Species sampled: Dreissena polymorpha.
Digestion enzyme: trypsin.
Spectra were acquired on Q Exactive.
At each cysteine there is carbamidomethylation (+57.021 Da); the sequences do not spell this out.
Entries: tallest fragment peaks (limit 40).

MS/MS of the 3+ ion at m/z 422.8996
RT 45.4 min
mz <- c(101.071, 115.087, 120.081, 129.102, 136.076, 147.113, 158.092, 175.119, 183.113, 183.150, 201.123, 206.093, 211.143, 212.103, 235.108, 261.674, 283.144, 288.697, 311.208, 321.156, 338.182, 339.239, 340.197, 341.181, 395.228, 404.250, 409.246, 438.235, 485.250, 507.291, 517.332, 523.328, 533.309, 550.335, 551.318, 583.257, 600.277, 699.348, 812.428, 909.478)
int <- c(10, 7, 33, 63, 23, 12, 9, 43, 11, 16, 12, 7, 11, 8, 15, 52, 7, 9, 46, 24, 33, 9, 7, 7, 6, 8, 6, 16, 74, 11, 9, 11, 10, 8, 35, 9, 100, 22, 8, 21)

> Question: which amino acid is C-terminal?
Arginine, written R.

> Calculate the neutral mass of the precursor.
Applying (m/z − 1.00728) × 3 yields 1265.677 Da.

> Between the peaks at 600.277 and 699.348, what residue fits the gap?
gap=99.071; residue=valine (V); residue mass=99.068

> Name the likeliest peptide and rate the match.
QTKPLVDFYR
Estimated confidence: confident

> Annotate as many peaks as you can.
m/z 600.277: y4+
m/z 485.250: y3+
m/z 175.119: y1+
m/z 551.318: b5-NH3+
m/z 338.182: y2+
m/z 120.081: F immonium
m/z 321.156: y2-NH3+
m/z 136.076: Y immonium
m/z 699.348: y5+
m/z 909.478: y7+
m/z 183.150: PL-CO internal
m/z 438.235: b4-NH3+
m/z 211.143: PL internal
m/z 101.071: a1+
m/z 158.092: y1-NH3+
m/z 339.239: KPL internal
m/z 812.428: y6+
m/z 212.103: b2-H2O+
m/z 550.335: b5-H2O+
m/z 340.197: b3-H2O+
m/z 341.181: b3-NH3+

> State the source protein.
Adenylate kinase (DPMN_022635, A0A9D4NPM8), residues 189 to 198.

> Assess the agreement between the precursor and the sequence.
The deviation from the calculated m/z of 422.8996 is +0.1 ppm.

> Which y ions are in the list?
y1, y2, y3, y4, y5, y6 and y7.

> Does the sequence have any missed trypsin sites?
Zero missed sites.